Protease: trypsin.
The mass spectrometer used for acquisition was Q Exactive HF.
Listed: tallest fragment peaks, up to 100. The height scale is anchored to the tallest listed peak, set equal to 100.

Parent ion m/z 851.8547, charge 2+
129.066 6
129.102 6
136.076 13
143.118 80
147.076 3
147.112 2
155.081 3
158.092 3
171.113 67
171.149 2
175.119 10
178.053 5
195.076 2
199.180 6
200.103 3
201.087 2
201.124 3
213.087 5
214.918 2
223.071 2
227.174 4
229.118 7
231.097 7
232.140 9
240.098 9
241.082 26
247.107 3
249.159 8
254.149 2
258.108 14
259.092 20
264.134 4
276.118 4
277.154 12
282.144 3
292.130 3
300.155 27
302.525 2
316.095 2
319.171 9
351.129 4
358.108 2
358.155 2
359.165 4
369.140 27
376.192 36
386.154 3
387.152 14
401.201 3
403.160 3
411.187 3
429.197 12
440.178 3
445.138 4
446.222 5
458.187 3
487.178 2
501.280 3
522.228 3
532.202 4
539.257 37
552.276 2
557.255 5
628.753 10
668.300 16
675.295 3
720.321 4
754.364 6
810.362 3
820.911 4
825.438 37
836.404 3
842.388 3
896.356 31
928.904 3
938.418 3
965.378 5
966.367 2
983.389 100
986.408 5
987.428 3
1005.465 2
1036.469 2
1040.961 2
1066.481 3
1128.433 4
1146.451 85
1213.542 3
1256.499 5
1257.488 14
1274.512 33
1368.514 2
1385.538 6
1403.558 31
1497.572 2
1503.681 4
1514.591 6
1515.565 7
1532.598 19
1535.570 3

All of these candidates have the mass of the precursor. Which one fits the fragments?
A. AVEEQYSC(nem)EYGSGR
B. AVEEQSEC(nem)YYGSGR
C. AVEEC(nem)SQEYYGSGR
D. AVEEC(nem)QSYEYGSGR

Choose A, AVEEQYSC(nem)EYGSGR.

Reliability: very high, 99%
Annotation: 983.389: y8 | 1146.451: y9 | 143.118: a2 | 171.113: b2 | 539.257: y5 | 376.192: y4 | 1274.512: y10 | 1403.558: y11 | 896.356: y7 | 300.155: b3 | 369.140: int(EEQ-H2O) | 241.082: int(EE-H2O) | 259.092: int(EE) | 1532.598: y12 | 668.300: y6 | 387.152: int(EEQ) | 258.108: int(EQ) | 1257.488: y10-NH3 | 136.076: imm. Y | 429.197: b4 | 628.753: y10-H2O^2 | 175.119: y1 | 232.140: y2 | 240.098: int(EQ-H2O) | 319.171: y3 | 229.118: int(VE) | 231.097: int(EE-CO) | 1515.565: y12-NH3 | 1514.591: y12-H2O | 1385.538: y11-H2O | 557.255: b5 | 965.378: y8-H2O | 1256.499: y10-H2O | 264.134: int(QY-CO) | 445.138: int(SC(nem)E) | 1128.433: y9-H2O | 359.165: y4-NH3 | 720.321: b6 | 158.092: y1-NH3 | 401.201: a4 | 282.144: b3-H2O | 292.130: int(QY) | 411.187: b4-H2O | 201.124: int(VE-CO) | 522.228: y5-NH3 | 966.367: y8-NH3 | 316.095: int(SC(nem)) | 358.108: int(C(nem)E)